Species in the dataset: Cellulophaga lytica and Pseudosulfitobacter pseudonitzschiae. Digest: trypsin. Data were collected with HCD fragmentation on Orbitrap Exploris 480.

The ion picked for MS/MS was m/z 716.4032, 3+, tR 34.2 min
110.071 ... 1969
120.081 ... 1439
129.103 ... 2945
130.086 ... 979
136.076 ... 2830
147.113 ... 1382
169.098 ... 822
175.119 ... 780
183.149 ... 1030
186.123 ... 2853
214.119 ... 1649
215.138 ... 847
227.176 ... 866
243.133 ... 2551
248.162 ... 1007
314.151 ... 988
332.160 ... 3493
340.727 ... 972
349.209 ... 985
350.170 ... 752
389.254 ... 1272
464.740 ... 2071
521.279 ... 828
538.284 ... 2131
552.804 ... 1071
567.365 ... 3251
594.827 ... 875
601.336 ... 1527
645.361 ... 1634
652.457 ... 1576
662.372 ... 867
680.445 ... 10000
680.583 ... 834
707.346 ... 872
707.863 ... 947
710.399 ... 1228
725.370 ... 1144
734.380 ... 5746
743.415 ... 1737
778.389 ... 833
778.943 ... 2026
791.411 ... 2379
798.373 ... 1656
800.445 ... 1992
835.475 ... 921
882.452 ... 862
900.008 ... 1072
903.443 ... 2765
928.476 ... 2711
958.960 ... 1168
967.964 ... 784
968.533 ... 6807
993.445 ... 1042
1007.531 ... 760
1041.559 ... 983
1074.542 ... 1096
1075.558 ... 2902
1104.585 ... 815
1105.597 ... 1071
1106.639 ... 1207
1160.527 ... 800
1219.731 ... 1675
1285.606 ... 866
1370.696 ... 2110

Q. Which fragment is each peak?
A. 147.113 [y1 +K]; 248.162 [y2 +T]; 349.209 [y3 +T]; 662.372 [y6 +ALE]; 791.411 [y7 +E]; 928.476 [y8 +H]; 464.740 [y8^2]; 1041.559 [y9 +L]; 521.279 [y9^2]; 1370.696 [y12 +PMT]; 734.380 [y13^2 +P]; 567.365 [b5]; 680.445 [b6 +L]; 340.727 [b6^2]; 389.254 [b7^2 +P]; 1106.639 [b10 +PMT]; 1219.731 [b11 +L]; 743.415 [b13^2 +HE]; 778.943 [b14^2 +A]; 835.475 [b15^2 +L]; 900.008 [b16^2 +E]; 129.103 [y1-H2O]; 130.086 [y1-NH3]; 725.370 [y13-H2O^2]; 882.452 [y16-NH3^2]; 175.119 [b3-H2O^2]; 710.399 [parent-H2O^3]; 215.138 [internal TL]; 227.176 [internal IL]; 243.133 [internal LE]; 110.071 [Imm-H]

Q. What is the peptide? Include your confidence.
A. RLPSILPPMTLHEALETTK
Reliability: 0.99
Competing matches: none

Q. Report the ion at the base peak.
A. That's b6 at m/z 680.445, in other words the first 6 residues (RLPSIL), charge 1+.

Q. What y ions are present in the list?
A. y1, y2, y3, y6, y7, y8, y9, y12 and y13.

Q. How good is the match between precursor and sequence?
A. The error is +2.7 ppm relative to the theoretical m/z of 716.4013.

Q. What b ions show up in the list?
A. b5, b6, b7, b10, b11, b13, b14, b15 and b16.